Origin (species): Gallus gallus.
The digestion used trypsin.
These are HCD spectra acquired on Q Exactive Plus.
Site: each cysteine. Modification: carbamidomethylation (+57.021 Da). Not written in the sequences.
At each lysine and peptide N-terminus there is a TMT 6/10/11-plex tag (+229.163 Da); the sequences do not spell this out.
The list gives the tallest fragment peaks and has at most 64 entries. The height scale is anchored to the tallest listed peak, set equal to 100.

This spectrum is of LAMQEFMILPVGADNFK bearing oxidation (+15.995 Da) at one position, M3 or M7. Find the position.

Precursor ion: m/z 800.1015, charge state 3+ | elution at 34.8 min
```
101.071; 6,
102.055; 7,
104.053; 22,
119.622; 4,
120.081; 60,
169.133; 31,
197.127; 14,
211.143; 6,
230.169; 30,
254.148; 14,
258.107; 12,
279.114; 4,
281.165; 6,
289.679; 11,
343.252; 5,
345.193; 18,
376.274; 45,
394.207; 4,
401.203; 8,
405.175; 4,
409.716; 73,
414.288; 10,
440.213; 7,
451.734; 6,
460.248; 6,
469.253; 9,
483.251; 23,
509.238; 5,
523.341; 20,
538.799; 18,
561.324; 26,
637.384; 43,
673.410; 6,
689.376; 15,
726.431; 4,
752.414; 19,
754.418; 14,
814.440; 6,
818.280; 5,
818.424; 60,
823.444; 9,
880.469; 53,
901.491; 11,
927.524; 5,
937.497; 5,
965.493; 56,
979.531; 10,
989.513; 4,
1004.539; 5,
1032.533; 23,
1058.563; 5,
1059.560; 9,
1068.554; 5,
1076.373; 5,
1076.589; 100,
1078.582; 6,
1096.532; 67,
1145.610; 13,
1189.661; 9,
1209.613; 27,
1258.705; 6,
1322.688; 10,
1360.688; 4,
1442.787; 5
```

M3 is the site: LAM[+15.9949]QEFMILPVGADNFK. A fit to b3 at 561.324, b5 at 818.424 and b6 at 965.493 is obtained with M3 and not with M7.

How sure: very strong, 99%
Annotated peaks:
101.071,Imm-Q
102.055,Imm-E
104.053,Imm-M
120.081,Imm-F
169.133,internal-PV-CO
197.127,internal-PV
211.143,internal-LP
230.169,intact tag
254.148,internal-PVG
258.107,internal-QE
279.114,internal-FM
343.252,b1
376.274,y1
405.175,internal-QEF
414.288,b2
440.213,internal-PVGAD
523.341,y2
538.799,y8^2+
561.324,b3
637.384,y3
689.376,b4
752.414,y4
818.424,b5
823.444,y5
880.469,y6
901.491,b6-CH4SO
937.497,a6
965.493,b6
979.531,y7
1032.533,b7-CH4SO
1059.560,y8-NH3
1076.589,y8
1096.532,b7
1145.610,b8-CH4SO
1189.661,y9
1209.613,b8
1258.705,b9-CH4SO
1322.688,b9